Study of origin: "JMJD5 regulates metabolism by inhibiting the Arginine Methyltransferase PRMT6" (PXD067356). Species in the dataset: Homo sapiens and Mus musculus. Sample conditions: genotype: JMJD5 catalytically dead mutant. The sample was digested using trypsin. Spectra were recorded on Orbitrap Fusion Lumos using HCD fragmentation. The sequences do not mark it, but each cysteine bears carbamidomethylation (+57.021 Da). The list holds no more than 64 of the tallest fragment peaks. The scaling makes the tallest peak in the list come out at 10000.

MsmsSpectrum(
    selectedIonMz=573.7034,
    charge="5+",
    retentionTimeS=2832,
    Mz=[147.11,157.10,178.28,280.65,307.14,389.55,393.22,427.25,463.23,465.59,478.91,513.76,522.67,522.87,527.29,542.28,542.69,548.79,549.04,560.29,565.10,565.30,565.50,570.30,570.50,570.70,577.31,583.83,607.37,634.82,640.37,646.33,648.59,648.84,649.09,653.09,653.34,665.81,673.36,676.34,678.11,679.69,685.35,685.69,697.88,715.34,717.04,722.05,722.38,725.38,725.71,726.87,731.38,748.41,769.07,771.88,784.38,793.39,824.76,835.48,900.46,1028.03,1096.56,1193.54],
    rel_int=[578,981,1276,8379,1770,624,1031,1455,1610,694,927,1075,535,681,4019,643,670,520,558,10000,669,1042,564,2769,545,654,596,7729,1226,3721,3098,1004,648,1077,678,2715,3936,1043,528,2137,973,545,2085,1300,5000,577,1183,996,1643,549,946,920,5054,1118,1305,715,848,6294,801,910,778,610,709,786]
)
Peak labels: y1 +K 147.11 | y2 +C 307.14 | y4 +GV 463.23 | y5 +P 560.29 | y5++ 280.65 | y9++ 527.29 | y10++ +I 583.83 | y10+++ 389.55 | y11++ +I 640.37 | y11+++ 427.25 | y12++ +D 697.88 | y12+++ 465.59 | y13++ +T 748.41 | y22+++ 824.76 | y23^5 +H 522.67 | b1 +[Carbamyl]-I 157.10 | b3 +VH 393.22 | b9++ 513.76 | b10++ +I 570.30 | b11++ +E 634.82 | b12++ +T 685.35 | b14++ +TD 793.39 | b18++ 1028.03 | b18+++ 685.69 | b19++ +H 1096.56 | b19+++ 731.38 | b20+++ +L 769.07 | b12-H2O++ 676.34 | b13-H2O++ 726.87 | b14-H2O++ 784.38 | y23^5 13C 522.87
Potential peptides:
* [Carbamyl]-IVHSSMTRAIETTDIISRHLPGVCK - 0.90
Modifications: carbamylation on the N-terminus; Chemical formula: C121H206N38O38S2; Theoretical neutral mass: 2863.4797 Da; Share of listed intensity explained: 71%; Cleavages seen: 17 of 24; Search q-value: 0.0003; Taxon: Homo sapiens